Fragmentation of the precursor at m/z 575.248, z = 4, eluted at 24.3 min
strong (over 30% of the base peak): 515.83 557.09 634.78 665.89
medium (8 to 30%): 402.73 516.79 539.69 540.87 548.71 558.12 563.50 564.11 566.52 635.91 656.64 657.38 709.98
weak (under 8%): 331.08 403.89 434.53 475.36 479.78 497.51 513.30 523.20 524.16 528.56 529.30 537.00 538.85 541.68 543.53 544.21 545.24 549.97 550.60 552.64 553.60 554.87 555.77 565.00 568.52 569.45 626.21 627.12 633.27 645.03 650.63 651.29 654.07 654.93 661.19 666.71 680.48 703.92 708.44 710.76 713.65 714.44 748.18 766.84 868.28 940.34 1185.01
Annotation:
ion	m/z
b2	331.08
y6²⁺	402.73
y8²⁺	515.83
b10²⁺	634.78
y16³⁺	656.64
y5-H2O	657.38
y17³⁺	709.98
b7	940.34
Peptide call: (+57.02)-IC(+57.02)YHHGDNVDPEERDC(+57.02)PK
Estimated confidence: 0.15
Also possible: IC(+57.02)YHHGDNVD(+57.02)PEERDC(+57.02)PK (0.15)
Neutral mass: 2296.963 Da

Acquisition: Recorded for this sample: material: liver. Peptides were produced with trypsin as the protease. Fragmentation was carried out by CID. Low-resolution MS/MS; allow 0.5 m/z on fragment masses.